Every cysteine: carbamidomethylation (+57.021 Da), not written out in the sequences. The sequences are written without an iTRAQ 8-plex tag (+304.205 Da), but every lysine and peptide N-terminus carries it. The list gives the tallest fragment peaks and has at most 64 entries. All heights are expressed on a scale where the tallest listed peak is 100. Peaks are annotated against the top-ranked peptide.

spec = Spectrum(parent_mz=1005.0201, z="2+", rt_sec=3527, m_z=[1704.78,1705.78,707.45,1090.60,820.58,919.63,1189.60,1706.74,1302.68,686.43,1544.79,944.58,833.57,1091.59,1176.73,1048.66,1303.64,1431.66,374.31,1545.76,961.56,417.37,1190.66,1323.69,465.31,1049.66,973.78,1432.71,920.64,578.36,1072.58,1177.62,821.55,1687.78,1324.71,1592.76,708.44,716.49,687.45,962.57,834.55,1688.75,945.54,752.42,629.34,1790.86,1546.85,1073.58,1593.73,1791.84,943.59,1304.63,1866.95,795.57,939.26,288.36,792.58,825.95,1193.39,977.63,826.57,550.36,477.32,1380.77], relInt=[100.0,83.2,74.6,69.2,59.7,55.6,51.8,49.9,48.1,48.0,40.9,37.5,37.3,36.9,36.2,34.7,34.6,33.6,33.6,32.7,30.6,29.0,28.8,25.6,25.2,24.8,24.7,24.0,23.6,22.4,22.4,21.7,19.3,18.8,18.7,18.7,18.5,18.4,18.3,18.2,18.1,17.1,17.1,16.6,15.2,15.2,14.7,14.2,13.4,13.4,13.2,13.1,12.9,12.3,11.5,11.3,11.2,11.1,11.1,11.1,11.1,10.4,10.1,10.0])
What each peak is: y2 at 288.36 | y3 at 417.37 | y5 at 629.34 | y6 at 686.43 | y7 at 833.57 | y8 at 961.56 | y9 at 1090.60 | y10 at 1189.60 | y11 at 1302.68 | y12 at 1431.66 | y12 2+ at 716.49 | y13 at 1544.79 | b1 at 465.31 | b2 at 578.36 | b3 at 707.45 | b4 at 820.58 | b5 at 919.63 | b6 at 1048.66 | b7 at 1176.73 | b8 at 1323.69 | b9 at 1380.77 | b11 at 1592.76 | y8-H2O at 943.59 | y9-H2O at 1072.58 | a2 at 550.36 | a4 at 792.58 | y6 isotope at 687.45 | b3 isotope at 708.44 | b4 isotope at 821.55 | y7 isotope at 834.55 | b5 isotope at 920.64 | y8 isotope at 962.57 | b6 isotope at 1049.66 | y9 isotope at 1091.59 | b7 isotope at 1177.62 | y10 isotope at 1190.66 | y11 isotope at 1303.64 | b8 isotope at 1324.71 | y12 isotope at 1432.71 | y13 isotope at 1545.76 | b11 isotope at 1593.73
Interpretation: CLELVEQFGPDELR, 0.99
Chemical formula: C81[13C]7H141N22[15N]O28S
Calculated monoisotopic mass: 2008.0242 Da
Matched intensity: 68%
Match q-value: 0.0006

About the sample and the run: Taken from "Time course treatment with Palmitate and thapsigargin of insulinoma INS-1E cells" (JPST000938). Sample source (organism): Rattus rattus. The sample: material: INS-1E insulinoma cells; strain: INS-1E. Digested with trypsin. Instrument: LTQ Orbitrap Velos; fragmentation: CID. Fragments were measured at unit resolution, so match them within 0.5 m/z.